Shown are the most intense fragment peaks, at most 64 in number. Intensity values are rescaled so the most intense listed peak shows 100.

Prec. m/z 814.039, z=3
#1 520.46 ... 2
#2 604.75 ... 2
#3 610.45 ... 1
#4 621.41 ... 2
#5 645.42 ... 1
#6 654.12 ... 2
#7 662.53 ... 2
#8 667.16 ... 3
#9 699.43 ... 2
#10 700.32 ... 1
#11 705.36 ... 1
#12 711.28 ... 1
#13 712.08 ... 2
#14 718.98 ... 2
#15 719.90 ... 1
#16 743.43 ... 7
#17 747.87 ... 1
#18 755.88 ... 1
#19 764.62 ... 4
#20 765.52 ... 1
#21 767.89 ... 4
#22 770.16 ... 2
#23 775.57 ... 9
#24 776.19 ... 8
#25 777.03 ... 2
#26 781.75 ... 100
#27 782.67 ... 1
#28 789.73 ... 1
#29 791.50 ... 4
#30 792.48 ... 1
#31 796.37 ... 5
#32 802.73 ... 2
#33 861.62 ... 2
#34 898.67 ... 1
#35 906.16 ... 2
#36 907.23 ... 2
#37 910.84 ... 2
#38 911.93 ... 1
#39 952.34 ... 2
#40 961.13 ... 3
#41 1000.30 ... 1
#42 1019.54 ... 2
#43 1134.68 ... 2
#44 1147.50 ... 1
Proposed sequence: DNDGNES(+79.97)PRKLDLDGLTPFEK
Estimated probability: 0.90
Not ruled out: none
Intensity explained: 65% | Cleavages seen: 5 of 20 | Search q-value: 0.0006 | Protein's organism: Arabidopsis thaliana | Measured neutral mass: 2439.095 Da | Residues whose order the peaks leave open: N2-L11, G15-K21
Fragment ions:
604.75 → b(11)-H3PO4++
654.12 → b(11)++
662.53 → b(12)-H3PO4++
718.98 → b(13)-H3PO4++
767.89 → b(13)++
775.57 → y(20)+++
781.75 → parent-H3PO4+++
791.50 → y(7)+
792.48 → y(7)+ isotope
1019.54 → y(9)+
1134.68 → y(10)+

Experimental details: The biological material was derived from Arabidopsis thaliana. Phosphoproteome analysis of Arabidopsis guard cell protoplasts from wild type and phot1-5 phot2-1 mutant, kept under red light with or without a blue light pulse. The aim is to find which H+-ATPase sites are phosphorylated in response to blue light in a phototropin-dependent way. Recorded for this sample: material: guard cell protoplasts; extract: phosphopeptide enrichment (HAMMOC titania). Cleavage enzyme: trypsin. Recorded on LTQ Orbitrap. Low-resolution MS/MS; allow 0.5 m/z on fragment masses.